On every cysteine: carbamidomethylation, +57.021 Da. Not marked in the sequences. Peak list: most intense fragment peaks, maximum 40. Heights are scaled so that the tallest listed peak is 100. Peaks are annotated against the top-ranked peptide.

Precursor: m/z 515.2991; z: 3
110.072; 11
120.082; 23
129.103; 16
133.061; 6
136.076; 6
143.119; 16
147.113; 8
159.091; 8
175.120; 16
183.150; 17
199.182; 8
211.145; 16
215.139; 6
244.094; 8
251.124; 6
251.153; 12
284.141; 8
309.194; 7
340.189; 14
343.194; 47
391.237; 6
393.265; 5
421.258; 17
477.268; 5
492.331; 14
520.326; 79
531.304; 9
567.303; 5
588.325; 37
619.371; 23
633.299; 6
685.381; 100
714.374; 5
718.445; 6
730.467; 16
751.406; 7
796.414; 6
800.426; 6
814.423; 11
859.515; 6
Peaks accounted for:
m/z 175.120: y_1
m/z 531.304: y_4
m/z 588.325: y_5
m/z 685.381: y_6
m/z 343.194: y_6^2+
m/z 814.423: y_7
m/z 251.153: b_2
m/z 421.258: b_4
m/z 520.326: b_5
m/z 309.194: b_6^2+
m/z 730.467: b_7
m/z 859.515: b_8
m/z 796.414: y_7-18
m/z 393.265: a_4
m/z 492.331: a_5
m/z 183.150: int PL-28
m/z 211.145: int PL
m/z 340.189: int PLE
m/z 110.072: immonium H
m/z 159.091: immonium W
Sequence: HLGLVPLEPGGWLR - 99%
Modifications: none
Molecular formula: C73H114N20O17
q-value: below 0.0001
Taxon: Homo sapiens
Observed mass: 1542.875 Da
Stretches of unproven order: H1-L2, G3-L4, G11-L13

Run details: The sample material stems from Homo sapiens. Sample details: strain: HEK293T; material: cells; genotype: overexpression of Flag-tagged human RIPK1; treatment: anti-Flag pull-down of Flag-RIPK1; extract: anti-Flag immunoprecipitate, in-gel tryptic digest. Peptides were produced with trypsin as the protease. Fragmentation was carried out by HCD, with Orbitrap Fusion as the instrument.